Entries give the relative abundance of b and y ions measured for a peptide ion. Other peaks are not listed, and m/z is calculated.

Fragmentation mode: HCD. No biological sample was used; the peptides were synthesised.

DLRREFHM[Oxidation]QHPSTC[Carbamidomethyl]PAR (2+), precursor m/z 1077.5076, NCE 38
175.119 100 y1
229.118 7 b2
343.209 55 y3
385.219 32 b3
503.239 33 y4
541.320 41 b4
604.287 21 y5
691.319 8 y6
788.372 99 y7
925.431 32 y8
963.452 11 y15 2+
990.452 10 b16 2+
1019.994 40 y16 2+
1053.489 27 y9

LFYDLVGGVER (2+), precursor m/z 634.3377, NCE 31
175.119 8 y1
261.160 36 b2
304.162 2 y2
365.216 1 y7 2+
403.230 1 y3
424.223 3 b3
460.251 10 y4
504.261 1 y9 2+
517.273 72 y5
539.250 12 b4
616.341 53 y6
652.334 3 b5
729.425 34 y7
844.452 48 y8
1007.516 100 y9
1154.584 12 y10

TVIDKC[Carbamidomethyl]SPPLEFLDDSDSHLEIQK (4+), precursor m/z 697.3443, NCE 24
147.113 6 y1
201.123 52 b2
275.171 4 y2
314.207 6 b3
388.255 4 y3
402.700 3 b7 2+
427.740 4 y7 2+
429.234 2 b4
451.226 7 b8 2+
467.228 1 y12 3+
499.752 10 b9 2+
516.251 3 y13 3+
517.298 5 y4
528.770 7 y9 2+
556.294 5 b10 2+
586.283 7 y10 2+
620.816 12 b11 2+
629.311 5 y16 3+
630.382 3 y5
643.797 32 y11 2+
661.662 51 y17 3+
694.350 5 b12 2+
700.339 39 y12 2+
717.360 3 b6
750.892 1 b13 2+
767.441 3 y6
773.873 49 y13 2+
786.714 11 y20 3+
800.374 7 b21 3+
804.392 22 b7
825.057 16 y21 3+
838.394 41 y14 2+
854.473 2 y7
862.751 100 y22 3+
894.936 18 y15 2+
895.774 2 y23 3+
901.445 3 b8
943.463 32 y16 2+
969.500 2 y8
991.989 12 y17 2+
1035.505 9 y18 2+
1056.532 4 y9
1111.582 2 b10
1115.520 3 y19 2+
1171.559 2 y10
1240.624 3 b11
1286.586 5 y11

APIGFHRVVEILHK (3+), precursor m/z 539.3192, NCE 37
147.113 27 y1
169.097 46 b2
282.181 5 b3
284.172 57 y2
339.203 4 b4
390.219 2 b7 2+
397.256 14 y3
439.753 2 b8 2+
497.314 2 y8 2+
510.340 9 y4
553.809 11 b10 2+
565.843 11 y9 2+
610.351 4 b11 2+
623.330 1 b6
639.378 13 y10 2+
639.382 13 y5
667.888 100 y11 2+
724.430 58 y12 2+
738.451 3 y6
772.957 10 y13 2+
837.519 3 y7
1106.611 5 b10
1130.679 1 y9
1219.695 2 b11
1332.779 3 b12

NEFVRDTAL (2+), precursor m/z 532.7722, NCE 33
132.102 50 y1
203.139 13 y2
244.093 24 b2
391.161 8 b3
475.751 46 y8 2+
575.315 13 y5
674.383 43 y6
821.452 100 y7
862.405 10 b7
933.442 10 b8
950.494 8 y8

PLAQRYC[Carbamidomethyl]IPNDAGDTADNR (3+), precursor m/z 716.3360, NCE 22
211.144 12 b2
282.181 4 b3
283.674 1 b5 2+
289.162 19 y2
365.206 1 b6 2+
404.189 2 y3
410.183 1 y8 2+
410.240 1 b4
445.221 37 b7 2+
467.697 1 y9 2+
475.226 4 y4
501.763 57 b8 2+
550.289 8 b9 2+
566.341 2 b5
573.245 100 y11 2+
576.274 12 y5
607.311 10 b10 2+
629.787 6 y12 2+
664.824 29 b11 2+
691.301 7 y6
700.343 25 b12 2+
709.802 1 y13 2+
728.854 4 b13 2+
748.322 31 y7
786.367 8 b14 2+
791.334 1 y14 2+
819.359 15 y8
836.891 2 b15 2+
869.384 3 y15 2+
872.410 1 b16 2+
889.435 8 b7
929.923 8 b17 2+
933.413 4 y16 2+
934.386 10 y9
968.932 28 y17 2+
1002.519 43 b8
1025.474 7 y18 2+
1048.429 6 y10
1145.482 37 y11
1213.615 1 b10
1258.566 1 y12
1328.642 1 b11

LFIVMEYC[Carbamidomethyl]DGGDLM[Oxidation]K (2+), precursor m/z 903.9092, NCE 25
147.113 6 y1
261.160 100 b2
294.148 7 y2
374.244 73 b3
407.232 8 y3
473.312 27 b4
522.259 4 y4
579.281 5 y5
604.353 12 b5
636.302 19 y6
667.757 9 y11 2+
717.291 6 y12 2+
733.395 11 b6
751.329 18 y7
773.833 16 y13 2+
847.367 10 y14 2+
896.459 6 b7
911.360 39 y8
1074.423 60 y9
1203.466 69 y10
1334.506 100 y11
1400.586 2 b12
1433.575 56 y12
1546.659 20 y13

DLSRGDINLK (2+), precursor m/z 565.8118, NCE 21
147.113 33 y1
229.118 2 b2
260.197 17 y2
374.240 8 y3
436.217 10 b8 2+
451.756 4 y8 2+
472.251 4 b4
487.324 61 y4
492.759 5 b9 2+
508.298 100 y9 2+
529.273 3 b5
644.300 62 b6
659.372 3 y6
757.384 11 b7
871.427 42 b8
984.511 54 b9

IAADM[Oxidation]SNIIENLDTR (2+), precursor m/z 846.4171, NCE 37
175.119 16 y1
185.128 28 b2
256.166 4 b3
276.167 100 y2
371.193 5 b4
391.194 8 y3
504.278 5 y4
618.321 21 y5
719.303 3 b7
747.363 34 y6
860.447 57 y7
973.531 21 y8
1087.574 17 y9
1174.606 28 y10

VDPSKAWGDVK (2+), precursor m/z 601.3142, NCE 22
147.113 2 y1
215.103 5 b2
246.181 20 y2
418.230 1 y4
445.740 1 y8 2+
494.267 100 y9 2+
527.282 1 b5
551.780 8 y10 2+
598.320 1 b6
604.309 2 y5
675.346 3 y6
784.399 1 b7
803.441 1 y7
841.420 1 b8
890.473 1 y8
956.447 14 b9
987.526 7 y9
1055.516 1 b10

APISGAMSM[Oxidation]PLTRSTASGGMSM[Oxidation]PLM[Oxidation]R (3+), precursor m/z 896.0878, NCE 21
169.097 38 b2
282.181 37 b3
369.213 40 b4
426.235 16 b5
497.272 27 b6
532.291 34 y4
759.376 14 b15 2+
862.380 13 b9
912.942 34 y17 2+
986.460 24 y18 2+
1029.976 40 y19 2+
1077.986 40 b22 2+
1095.496 46 y20 2+
1131.014 28 y21 2+
1159.525 54 y22 2+
1203.041 100 y23 2+
1259.583 31 y24 2+